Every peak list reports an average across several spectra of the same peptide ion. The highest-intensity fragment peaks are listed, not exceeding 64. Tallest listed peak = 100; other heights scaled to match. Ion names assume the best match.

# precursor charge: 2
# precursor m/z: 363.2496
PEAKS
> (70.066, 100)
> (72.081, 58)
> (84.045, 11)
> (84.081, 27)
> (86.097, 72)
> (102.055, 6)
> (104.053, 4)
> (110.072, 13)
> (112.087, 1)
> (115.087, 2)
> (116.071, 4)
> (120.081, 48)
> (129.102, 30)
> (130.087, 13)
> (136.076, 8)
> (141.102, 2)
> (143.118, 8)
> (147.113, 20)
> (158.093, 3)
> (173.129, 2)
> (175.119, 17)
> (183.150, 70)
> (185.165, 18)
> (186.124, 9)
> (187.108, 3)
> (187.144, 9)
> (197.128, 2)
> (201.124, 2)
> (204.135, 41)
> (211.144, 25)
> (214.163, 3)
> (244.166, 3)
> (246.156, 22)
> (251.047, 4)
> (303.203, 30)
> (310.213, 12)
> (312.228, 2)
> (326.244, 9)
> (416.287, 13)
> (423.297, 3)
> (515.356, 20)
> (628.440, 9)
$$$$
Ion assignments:
70.07,imm(P)
72.08,imm(V)
84.08,imm(K-NH3)
86.10,imm(L/I)
129.10,y1-H2O
130.09,y1-NH3
147.11,y1
183.15,a2
186.12,y2-H2O
187.11,y2-NH3
204.14,y2
211.14,b2
303.20,y3
310.21,b3
312.23,int. VLV
326.24,int. IVL
416.29,y4
423.30,b4
515.36,y5
628.44,y6
Peptide matches:
1) PIVLVGK (confidence 99%)
Modifications: none | Matched intensity: 74% | Backbone bonds with an ion: 6 of 6 | Protein match: Cytosol aminopeptidase (pepA, P68767) | Protein positions: 264-270 | Organism: Escherichia coli | Residues the ladder does not order: none

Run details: Taxon: Escherichia coli. Dissociation method: HCD.